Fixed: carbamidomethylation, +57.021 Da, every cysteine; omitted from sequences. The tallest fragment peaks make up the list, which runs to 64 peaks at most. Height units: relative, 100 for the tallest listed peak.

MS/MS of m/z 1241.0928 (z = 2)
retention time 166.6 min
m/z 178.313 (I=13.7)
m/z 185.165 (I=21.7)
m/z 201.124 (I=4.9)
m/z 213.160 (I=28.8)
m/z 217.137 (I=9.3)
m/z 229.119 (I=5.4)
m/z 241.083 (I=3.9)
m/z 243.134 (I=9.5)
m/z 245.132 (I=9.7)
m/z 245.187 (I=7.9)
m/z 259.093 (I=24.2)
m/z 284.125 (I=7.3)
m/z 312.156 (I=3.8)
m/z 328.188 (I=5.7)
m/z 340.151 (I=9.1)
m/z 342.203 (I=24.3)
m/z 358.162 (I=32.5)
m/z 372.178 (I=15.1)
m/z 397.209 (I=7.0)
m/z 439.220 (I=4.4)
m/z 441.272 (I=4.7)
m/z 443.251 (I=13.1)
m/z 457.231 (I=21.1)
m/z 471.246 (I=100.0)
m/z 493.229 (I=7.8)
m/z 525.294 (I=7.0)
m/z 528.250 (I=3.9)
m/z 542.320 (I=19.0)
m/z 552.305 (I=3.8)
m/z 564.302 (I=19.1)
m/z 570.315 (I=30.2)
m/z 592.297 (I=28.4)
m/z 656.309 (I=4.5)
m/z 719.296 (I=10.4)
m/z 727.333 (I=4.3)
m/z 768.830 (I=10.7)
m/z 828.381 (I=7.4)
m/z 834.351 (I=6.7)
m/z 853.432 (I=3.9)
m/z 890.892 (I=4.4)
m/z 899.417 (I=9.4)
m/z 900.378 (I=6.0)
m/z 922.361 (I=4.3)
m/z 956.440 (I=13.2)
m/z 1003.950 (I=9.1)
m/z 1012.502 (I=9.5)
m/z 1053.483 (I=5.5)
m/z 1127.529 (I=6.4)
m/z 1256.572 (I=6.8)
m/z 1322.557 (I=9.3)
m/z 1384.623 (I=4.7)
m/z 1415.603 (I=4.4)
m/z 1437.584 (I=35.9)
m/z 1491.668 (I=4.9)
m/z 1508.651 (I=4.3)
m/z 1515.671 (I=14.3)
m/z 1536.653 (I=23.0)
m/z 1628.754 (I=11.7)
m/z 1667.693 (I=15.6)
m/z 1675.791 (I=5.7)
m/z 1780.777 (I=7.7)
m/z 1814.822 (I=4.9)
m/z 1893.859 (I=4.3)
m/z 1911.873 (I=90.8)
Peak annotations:
185.165  a(2)+
201.124  int(EV-CO)
213.160  b(2)+
217.137  int(LM-CO)
229.119  int(EV)
241.083  int(EE-H2O)
243.134  int(IE)
245.132  int(LM)
245.187  y(2)+
259.093  int(EE)
284.125  int(PGE)
340.151  int(EEV-H2O)
342.203  b(3)+
358.162  int(EEV)
372.178  int(IEE)
397.209  int(PGEL)
443.251  a(4)+
471.246  b(4)+
528.250  int(PGELM)
542.320  a(5)+
552.305  b(5)-H2O+
570.315  b(5)+
656.309  int(PGELMQ)
727.333  y(6)+
828.381  y(7)+
853.432  b(8)+
899.417  y(8)+
1012.502  y(9)+
1127.529  y(10)+
1256.572  y(11)+
1384.623  y(12)+
1515.671  y(13)+
1628.754  y(14)+
1814.822  y(16)+
1893.859  y(17)-H2O+
1911.873  y(17)+
Peptide candidates:
1. VIEEVPGELMQEDLATDDVMLL and a sodium ion in place of a proton (+21.982 Da), position not fixed by the fragments [90%]

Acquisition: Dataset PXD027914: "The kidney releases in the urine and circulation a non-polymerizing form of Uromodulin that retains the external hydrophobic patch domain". Species: Homo sapiens. Recorded for this sample: method: Orbitrap Fusion Lumos, chymotrypsin digest, EThcD. Enzymatic digestion was performed using chymotrypsin. Fragmentation = HCD.